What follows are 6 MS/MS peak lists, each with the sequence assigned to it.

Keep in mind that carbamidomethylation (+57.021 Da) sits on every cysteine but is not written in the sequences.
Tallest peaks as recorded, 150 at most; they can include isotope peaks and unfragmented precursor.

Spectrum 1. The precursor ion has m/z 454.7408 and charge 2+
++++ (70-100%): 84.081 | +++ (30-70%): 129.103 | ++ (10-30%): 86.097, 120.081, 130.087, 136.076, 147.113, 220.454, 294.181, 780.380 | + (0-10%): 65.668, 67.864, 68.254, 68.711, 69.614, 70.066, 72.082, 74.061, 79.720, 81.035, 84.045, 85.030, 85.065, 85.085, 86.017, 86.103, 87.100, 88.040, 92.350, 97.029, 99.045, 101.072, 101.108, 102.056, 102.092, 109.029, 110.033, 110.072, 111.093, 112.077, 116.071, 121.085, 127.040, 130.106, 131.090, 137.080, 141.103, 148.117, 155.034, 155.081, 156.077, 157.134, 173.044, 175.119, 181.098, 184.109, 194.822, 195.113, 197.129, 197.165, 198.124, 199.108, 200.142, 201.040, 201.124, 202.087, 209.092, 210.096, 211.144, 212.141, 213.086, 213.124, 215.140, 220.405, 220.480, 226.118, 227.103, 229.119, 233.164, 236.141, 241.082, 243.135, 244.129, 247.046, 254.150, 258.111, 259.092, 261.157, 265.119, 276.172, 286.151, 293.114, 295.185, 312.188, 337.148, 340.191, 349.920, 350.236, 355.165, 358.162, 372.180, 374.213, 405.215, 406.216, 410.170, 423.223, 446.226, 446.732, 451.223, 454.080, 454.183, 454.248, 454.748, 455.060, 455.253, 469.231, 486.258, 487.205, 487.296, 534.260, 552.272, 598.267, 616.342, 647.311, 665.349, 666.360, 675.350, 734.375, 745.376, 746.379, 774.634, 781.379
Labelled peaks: 84.081 is immonium K-NH3, 129.103 is y1-H2O, 120.081 is immonium F, 294.181 is y2, 86.097 is immonium L/I, 147.113 is y1, 780.380 is y6, 130.087 is y1-NH3, 665.349 is y5, 405.215 is y3-H2O, 102.056 is immonium E, 487.205 is internal DIEE, 358.162 is internal DIE, 101.108 is a1, 244.129 is b2, 227.103 is b2-NH3, 226.118 is b2-H2O, 423.223 is y3, 552.272 is y4, 446.226 is precursor-NH3²⁺, 534.260 is y4-H2O, 85.085 is immonium K-NH3 isotope, 84.045 is immonium E-H2O, 276.172 is y2-H2O, 295.185 is y2 isotope, 130.106 is y1-H2O isotope, 340.191 is b3-NH3, 121.085 is immonium F isotope, 469.231 is b4-NH3, 598.267 is b5-NH3, 781.379 is y6 isotope, 486.258 is b4, 88.040 is immonium D, 87.100 is immonium L/I isotope, 406.216 is y3-H2O isotope, 148.117 is y1 isotope, 446.732 is precursor-NH3²⁺ isotope, 131.090 is y1-NH3 isotope
Potential peptides:
1. KDIEEFK (99%)
Chemical formula: C41H65N9O14
Source protein: Uncharacterized protein (PF3D7_0704300, A0A143ZVW7)

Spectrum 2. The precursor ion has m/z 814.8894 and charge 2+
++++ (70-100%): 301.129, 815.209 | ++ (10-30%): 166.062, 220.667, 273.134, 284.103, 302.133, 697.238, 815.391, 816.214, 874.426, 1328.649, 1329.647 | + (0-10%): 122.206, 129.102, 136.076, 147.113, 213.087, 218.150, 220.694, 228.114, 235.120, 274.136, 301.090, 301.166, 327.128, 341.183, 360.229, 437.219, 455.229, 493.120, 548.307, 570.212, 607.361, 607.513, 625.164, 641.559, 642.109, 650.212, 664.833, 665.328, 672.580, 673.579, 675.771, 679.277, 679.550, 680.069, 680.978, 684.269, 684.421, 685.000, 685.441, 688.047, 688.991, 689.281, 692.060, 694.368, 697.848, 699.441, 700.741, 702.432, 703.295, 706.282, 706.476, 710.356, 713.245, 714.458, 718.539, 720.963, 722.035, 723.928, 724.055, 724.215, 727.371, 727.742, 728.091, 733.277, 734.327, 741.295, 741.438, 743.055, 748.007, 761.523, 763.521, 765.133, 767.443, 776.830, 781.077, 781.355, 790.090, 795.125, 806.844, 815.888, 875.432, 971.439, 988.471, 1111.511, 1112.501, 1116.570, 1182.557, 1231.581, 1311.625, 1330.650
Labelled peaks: 301.129 is b2, 1328.649 is y13, 1329.647 is y13 isotope, 273.134 is a2, 874.426 is y9, 302.133 is b2 isotope, 129.102 is y1-H2O, 664.833 is y13²⁺, 548.307 is y6, 455.229 is internal PDKN, 147.113 is y1, 875.432 is y9 isotope, 218.150 is y2, 988.471 is y10, 341.183 is internal PDK, 665.328 is y13²⁺ isotope, 1330.650 is y13 2nd isotope, 1311.625 is y13-NH3, 1116.570 is y11, 1231.581 is y12, 971.439 is y10-NH3, 136.076 is immonium Y, 360.229 is y4, 274.136 is a2 isotope, 327.128 is internal PND
Potential peptides:
1. YHPDKNPNDTSAAAK (99%)
Chemical formula: C69H105N21O25
Source protein: Translocation protein SEC63, putative (PF3D7_1318800, Q8IEC8)

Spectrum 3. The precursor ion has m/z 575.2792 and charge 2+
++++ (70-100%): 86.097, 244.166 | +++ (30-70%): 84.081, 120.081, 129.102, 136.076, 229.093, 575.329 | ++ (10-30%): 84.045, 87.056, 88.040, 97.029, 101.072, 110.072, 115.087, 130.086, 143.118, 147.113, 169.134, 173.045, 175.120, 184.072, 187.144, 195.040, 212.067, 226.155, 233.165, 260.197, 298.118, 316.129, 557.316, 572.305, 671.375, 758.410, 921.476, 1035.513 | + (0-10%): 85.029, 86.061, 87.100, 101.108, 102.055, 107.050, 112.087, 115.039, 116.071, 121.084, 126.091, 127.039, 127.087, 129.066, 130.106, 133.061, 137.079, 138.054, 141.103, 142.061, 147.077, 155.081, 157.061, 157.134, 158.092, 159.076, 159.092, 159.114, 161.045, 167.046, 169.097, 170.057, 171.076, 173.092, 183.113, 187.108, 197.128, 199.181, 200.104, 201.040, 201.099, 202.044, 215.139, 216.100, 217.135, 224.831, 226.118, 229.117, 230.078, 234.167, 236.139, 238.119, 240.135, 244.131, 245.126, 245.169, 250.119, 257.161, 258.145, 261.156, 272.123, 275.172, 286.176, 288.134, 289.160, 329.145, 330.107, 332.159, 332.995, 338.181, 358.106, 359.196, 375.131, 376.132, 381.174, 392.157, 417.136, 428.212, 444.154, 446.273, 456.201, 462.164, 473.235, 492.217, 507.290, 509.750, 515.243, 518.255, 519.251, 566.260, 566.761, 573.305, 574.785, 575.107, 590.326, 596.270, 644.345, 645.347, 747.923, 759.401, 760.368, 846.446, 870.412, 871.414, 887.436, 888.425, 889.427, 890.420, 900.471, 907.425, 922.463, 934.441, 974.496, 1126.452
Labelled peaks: 244.166 is y2, 129.102 is y1-H2O, 84.081 is immonium K-NH3, 136.076 is immonium Y, 229.093 is b2, 147.113 is y1, 758.410 is y7, 212.067 is b2-NH3, 572.305 is y5, 87.056 is a1, 130.086 is y1-NH3, 226.155 is y2-H2O, 1035.513 is y9, 921.476 is y8, 88.040 is immonium D, 671.375 is y6, 392.157 is b3, 518.255 is y9²⁺, 473.235 is y4, 428.212 is internal VVND, 375.131 is b3-NH3, 329.145 is internal VND, 245.169 is y2 isotope, 201.099 is a2, 101.108 is immonium K, 286.176 is internal SVV, 462.164 is b4-NH3, 573.305 is y5 isotope, 359.196 is y3, 130.106 is y1-H2O isotope, 509.750 is y9-NH3²⁺, 137.079 is immonium Y isotope, 376.132 is b3-NH3 isotope
Potential peptides:
1. NNYSVVNDPK (99%)
Chemical formula: C49H76N14O18
Source protein: Uncharacterized protein (PF3D7_0611800, C6KSW2)

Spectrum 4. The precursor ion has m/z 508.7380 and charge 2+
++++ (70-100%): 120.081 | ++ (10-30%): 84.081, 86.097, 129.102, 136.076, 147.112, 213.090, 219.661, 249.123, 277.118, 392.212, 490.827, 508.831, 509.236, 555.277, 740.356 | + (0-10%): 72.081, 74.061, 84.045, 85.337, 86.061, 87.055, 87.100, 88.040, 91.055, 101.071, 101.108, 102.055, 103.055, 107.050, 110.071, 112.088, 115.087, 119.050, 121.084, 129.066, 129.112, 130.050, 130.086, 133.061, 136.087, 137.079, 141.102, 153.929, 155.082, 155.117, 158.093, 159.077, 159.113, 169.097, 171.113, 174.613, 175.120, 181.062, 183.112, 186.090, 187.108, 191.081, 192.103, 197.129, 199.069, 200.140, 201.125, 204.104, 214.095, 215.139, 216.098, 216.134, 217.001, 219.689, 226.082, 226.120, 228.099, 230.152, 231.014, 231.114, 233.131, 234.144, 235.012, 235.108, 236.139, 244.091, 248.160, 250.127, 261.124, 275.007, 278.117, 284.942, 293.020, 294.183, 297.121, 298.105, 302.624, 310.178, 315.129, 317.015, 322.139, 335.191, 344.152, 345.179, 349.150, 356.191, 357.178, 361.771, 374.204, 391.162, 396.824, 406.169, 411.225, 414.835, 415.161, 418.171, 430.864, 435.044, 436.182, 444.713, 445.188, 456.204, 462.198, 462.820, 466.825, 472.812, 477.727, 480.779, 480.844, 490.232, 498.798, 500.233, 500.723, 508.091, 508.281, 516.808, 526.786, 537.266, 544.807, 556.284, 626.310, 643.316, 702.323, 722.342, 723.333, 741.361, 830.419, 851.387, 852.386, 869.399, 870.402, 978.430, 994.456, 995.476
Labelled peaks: 120.081 is immonium F, 249.123 is a2, 136.076 is immonium Y, 129.102 is y1-H2O, 84.081 is immonium K-NH3, 392.212 is y4, 740.356 is y7, 555.277 is y5, 147.112 is y1, 277.118 is b2, 234.144 is y2, 102.055 is immonium E, 130.086 is y1-NH3, 121.084 is immonium F isotope, 626.310 is y6, 335.191 is y3, 87.055 is immonium N, 84.045 is immonium E-H2O, 869.399 is y8, 374.204 is y4-H2O, 723.333 is y7-NH3, 216.134 is y2-H2O, 349.150 is internal NAY, 741.361 is y7 isotope, 391.162 is b3, 537.266 is y5-H2O, 250.127 is a2 isotope, 851.387 is y8-H2O, 74.061 is immonium T, 226.082 is internal EN-H2O, 101.108 is immonium K, 852.386 is y8-H2O isotope, 216.098 is internal EN-CO, 556.284 is y5 isotope, 406.169 is internal NAYG, 722.342 is y7-H2O, 462.198 is b4, 870.402 is y8 isotope, 322.139 is internal YGT, 244.091 is internal EN, 137.079 is immonium Y isotope, 235.108 is internal AY, 297.121 is internal ENA-H2O, 315.129 is internal ENA, 159.077 is internal GT
Potential peptides:
1. FENAYGTSK (99%)
Chemical formula: C45H65N11O16
Source protein: Erythrocyte membrane-associated antigen (PF3D7_0703500, Q8IC35)

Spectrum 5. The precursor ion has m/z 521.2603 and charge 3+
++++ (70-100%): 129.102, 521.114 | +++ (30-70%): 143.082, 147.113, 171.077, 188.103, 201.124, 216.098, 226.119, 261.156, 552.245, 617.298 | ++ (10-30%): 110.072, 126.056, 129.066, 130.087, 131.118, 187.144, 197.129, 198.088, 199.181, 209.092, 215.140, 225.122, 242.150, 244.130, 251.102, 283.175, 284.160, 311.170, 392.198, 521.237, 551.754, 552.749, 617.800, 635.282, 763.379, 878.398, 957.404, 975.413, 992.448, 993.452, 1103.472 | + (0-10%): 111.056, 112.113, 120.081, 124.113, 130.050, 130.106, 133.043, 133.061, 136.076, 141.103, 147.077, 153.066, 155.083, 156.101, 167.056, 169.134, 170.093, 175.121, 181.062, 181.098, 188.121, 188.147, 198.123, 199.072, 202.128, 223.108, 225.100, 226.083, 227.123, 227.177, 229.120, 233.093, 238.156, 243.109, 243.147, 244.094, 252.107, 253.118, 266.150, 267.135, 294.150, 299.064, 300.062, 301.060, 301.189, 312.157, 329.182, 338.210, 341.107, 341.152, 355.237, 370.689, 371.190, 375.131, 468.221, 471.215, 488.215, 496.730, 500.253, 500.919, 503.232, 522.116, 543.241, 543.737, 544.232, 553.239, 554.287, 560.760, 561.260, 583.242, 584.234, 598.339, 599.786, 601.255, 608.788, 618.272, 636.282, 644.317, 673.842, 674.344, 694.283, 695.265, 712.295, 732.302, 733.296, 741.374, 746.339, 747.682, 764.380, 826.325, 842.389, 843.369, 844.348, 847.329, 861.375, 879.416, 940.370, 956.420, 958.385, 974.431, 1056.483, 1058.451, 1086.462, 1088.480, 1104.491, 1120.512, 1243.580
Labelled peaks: 129.102 is y1-H2O, 188.103 is a2, 552.245 is y9-NH3²⁺, 216.098 is b2, 147.113 is y1, 261.156 is y2, 617.298 is y10²⁺, 992.448 is y8, 635.282 is y5, 130.087 is y1-NH3, 551.754 is y9-H2O²⁺, 244.130 is y2-NH3, 617.800 is y10²⁺ isotope, 552.749 is y9-NH3²⁺ isotope, 198.088 is b2-H2O, 392.198 is y3, 975.413 is y8-NH3, 763.379 is y6, 1103.472 is y9-NH3, 878.398 is y7, 993.452 is y8 isotope, 311.170 is b3-H2O, 560.760 is y9²⁺, 199.072 is b2-NH3, 673.842 is y11²⁺, 496.730 is y8²⁺, 1120.512 is y9, 503.232 is y4-H2O, 488.215 is y8-NH3²⁺, 561.260 is y9²⁺ isotope, 636.282 is y5 isotope, 312.157 is b3-NH3, 608.788 is y10-NH3²⁺, 243.147 is y2-H2O, 974.431 is y8-H2O, 861.375 is y7-NH3, 329.182 is b3, 375.131 is internal NEM, 301.189 is a3, 674.344 is y11²⁺ isotope, 355.237 is internal LLQ, 764.380 is y6 isotope, 130.106 is y1-H2O isotope
Potential peptides:
1. NTLLQNDKNEMNK (99%)
Chemical formula: C63H108N20O24S
Source protein: Putative cell division cycle ATPase (PF07_0047, P46468)

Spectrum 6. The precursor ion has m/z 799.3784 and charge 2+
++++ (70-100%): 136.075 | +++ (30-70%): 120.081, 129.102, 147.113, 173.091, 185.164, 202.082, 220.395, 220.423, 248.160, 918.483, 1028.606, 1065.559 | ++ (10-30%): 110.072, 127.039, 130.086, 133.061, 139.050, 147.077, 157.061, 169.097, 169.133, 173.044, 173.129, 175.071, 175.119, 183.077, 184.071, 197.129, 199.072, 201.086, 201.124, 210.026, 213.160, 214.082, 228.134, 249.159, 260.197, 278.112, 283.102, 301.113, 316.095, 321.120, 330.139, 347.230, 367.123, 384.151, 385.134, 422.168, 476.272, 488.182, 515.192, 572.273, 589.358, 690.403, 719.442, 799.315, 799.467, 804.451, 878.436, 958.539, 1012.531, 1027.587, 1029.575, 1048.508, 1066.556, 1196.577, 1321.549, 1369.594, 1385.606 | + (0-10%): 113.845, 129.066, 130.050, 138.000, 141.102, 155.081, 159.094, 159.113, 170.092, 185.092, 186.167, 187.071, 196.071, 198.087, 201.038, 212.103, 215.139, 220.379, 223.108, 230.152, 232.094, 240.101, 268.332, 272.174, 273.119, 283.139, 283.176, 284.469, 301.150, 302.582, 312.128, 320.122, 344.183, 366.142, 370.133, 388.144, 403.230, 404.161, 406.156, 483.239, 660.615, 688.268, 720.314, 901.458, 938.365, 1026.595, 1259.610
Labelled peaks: 129.102 is y1-H2O, 248.160 is y2, 1065.559 is y9, 918.483 is y8, 147.113 is y1, 120.081 is immonium F, 173.091 is a2, 476.272 is y4, 384.151 is b4-H2O, 515.192 is b5-H2O, 347.230 is y3, 130.086 is y1-NH3, 1066.556 is y9 isotope, 201.086 is b2, 804.451 is y7, 690.403 is y6, 183.077 is b2-H2O, 589.358 is y5, 330.139 is internal NNT, 385.134 is b4-NH3, 273.119 is internal ASN, 230.152 is y2-H2O, 312.128 is internal NNT-H2O, 344.183 is internal TLE, 901.458 is y8-NH3, 404.161 is internal ASNM
Potential peptides:
1. EASNMFNNTLEVTK (99%)
Chemical formula: C67H108N18O25S
Source protein: Zinc finger protein, putative (PF3D7_1008100, Q8IJW2)

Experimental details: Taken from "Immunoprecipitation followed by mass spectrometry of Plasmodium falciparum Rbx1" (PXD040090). The analysed material came from Plasmodium falciparum 3D7. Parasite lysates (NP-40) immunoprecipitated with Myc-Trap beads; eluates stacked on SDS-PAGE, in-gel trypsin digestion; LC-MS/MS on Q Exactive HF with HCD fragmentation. Experimental condition: genotype: episomal PfRbx1-myc expression; treatment: Myc-Trap immunoprecipitation; extract: anti-Myc immunoprecipitate eluate. The enzyme used for digestion was trypsin. Instrument used: Q Exactive HF. Fragmentation used: HCD.